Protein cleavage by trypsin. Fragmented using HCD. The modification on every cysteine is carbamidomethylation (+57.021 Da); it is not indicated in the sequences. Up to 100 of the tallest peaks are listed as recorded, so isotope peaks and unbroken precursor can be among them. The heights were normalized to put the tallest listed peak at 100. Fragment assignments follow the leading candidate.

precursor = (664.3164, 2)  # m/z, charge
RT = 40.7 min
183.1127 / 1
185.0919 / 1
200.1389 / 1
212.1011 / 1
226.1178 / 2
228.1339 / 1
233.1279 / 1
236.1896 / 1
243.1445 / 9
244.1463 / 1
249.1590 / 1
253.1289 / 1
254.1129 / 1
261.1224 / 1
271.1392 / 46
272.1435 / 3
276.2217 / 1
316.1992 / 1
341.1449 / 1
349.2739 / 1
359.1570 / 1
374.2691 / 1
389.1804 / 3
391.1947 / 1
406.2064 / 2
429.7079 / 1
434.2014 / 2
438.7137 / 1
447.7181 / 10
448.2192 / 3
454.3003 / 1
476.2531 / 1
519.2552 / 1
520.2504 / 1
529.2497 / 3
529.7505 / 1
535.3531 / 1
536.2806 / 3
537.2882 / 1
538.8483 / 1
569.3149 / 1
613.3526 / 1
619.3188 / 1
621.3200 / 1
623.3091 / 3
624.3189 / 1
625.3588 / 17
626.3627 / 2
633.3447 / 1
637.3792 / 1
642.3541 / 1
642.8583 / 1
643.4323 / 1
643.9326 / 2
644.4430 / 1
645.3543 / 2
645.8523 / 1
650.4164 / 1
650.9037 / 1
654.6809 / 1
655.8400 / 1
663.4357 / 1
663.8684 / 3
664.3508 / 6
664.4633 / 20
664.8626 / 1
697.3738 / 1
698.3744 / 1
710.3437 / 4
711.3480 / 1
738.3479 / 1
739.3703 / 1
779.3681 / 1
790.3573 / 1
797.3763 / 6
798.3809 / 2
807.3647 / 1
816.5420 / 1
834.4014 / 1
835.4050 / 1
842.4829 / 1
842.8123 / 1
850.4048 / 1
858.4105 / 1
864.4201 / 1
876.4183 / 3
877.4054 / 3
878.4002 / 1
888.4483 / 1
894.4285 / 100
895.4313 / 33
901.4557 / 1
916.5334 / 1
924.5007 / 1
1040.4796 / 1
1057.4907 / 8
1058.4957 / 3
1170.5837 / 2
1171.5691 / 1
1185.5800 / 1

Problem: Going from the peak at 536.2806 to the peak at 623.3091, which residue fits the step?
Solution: Gap: 87.0285 | Match: serine (S) | Residue mass: 87.0320

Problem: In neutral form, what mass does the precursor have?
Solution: 1326.618 Da, where the mass equals 2 times (m/z − 1.00728).

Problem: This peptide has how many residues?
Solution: A total of 11 residues.

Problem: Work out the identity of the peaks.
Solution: y4 at 536.2806; y5 +S at 623.3091; y6 +S at 710.3437; y7 +S at 797.3763; y8 +P at 894.4285; y8++ at 447.7181; y9 +Y at 1057.4907; y9++ at 529.2497; y10 +L at 1170.5837; b2 +[Carbamyl]-NL at 271.1392; b3 +Y at 434.2014; y4-NH3 at 519.2552; y7-H2O at 779.3681; y8-H2O at 876.4183; y8-NH3 at 877.4054; y8-H2O++ at 438.7137; b2-H2O at 253.1289; b2-NH3 at 254.1129; a2 at 243.1445; a3 at 406.2064; int PS at 185.0919; int YP-CO at 233.1279; int YP at 261.1224; int PSSS at 359.1570; a2 isotope at 244.1463; b2 isotope at 272.1435; y8++ isotope at 448.2192; y9++ isotope at 529.7505; y4 isotope at 537.2882; y6 isotope at 711.3480; y7 isotope at 798.3809; y8 isotope at 895.4313; y9 isotope at 1058.4957

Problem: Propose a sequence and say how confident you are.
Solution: [Carbamyl]-NLYPSSSPYTR (prob. 99%)

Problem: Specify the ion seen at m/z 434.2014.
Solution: That peak, m/z 434.2014, is b3: the first 3 residues (NLY), charge 1+.